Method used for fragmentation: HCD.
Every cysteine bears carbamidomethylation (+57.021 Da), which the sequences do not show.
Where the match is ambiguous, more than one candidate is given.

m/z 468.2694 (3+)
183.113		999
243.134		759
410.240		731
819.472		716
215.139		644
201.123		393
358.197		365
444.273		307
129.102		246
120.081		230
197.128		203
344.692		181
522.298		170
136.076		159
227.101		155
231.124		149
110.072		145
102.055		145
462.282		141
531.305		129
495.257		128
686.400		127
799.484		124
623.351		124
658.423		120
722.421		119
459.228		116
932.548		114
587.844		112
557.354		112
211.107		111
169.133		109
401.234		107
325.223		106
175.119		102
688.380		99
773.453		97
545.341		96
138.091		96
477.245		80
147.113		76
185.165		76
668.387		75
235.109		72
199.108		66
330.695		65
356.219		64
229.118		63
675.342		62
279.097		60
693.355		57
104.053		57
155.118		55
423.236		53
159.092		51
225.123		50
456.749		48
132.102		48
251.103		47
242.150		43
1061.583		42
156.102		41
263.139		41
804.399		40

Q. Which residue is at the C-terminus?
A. L/I, leucine or isoleucine.

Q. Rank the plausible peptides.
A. EVIELPVKHPEL
Confidence: 99%

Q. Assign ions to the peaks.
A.
m/z 243.13: y2-H2O
m/z 410.24: y7++
m/z 819.47: y7
m/z 201.12: a2
m/z 358.20: y3
m/z 197.13: PV internal
m/z 522.30: y9-H2O++
m/z 227.10: PE internal
m/z 110.07: Imm-H
m/z 102.06: a1
m/z 462.28: PVKH internal
m/z 531.31: y9++
m/z 495.26: y4
m/z 623.35: y5
m/z 722.42: y6
m/z 932.55: y8
m/z 587.84: y10++
m/z 211.11: b2-H2O
m/z 169.13: PV-CO internal
m/z 401.23: y7-H2O++
m/z 325.22: PVK internal
m/z 688.38: PVKHPE internal
m/z 477.25: y4-H2O
m/z 199.11: PE-CO internal
m/z 356.22: IEL internal
m/z 229.12: b2
m/z 132.10: y1

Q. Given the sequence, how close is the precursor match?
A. Error in ppm: -0.3 (calculated m/z 468.2695).

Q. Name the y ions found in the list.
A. y1, y3, y4, y5, y6, y7, y8, y9 and y10.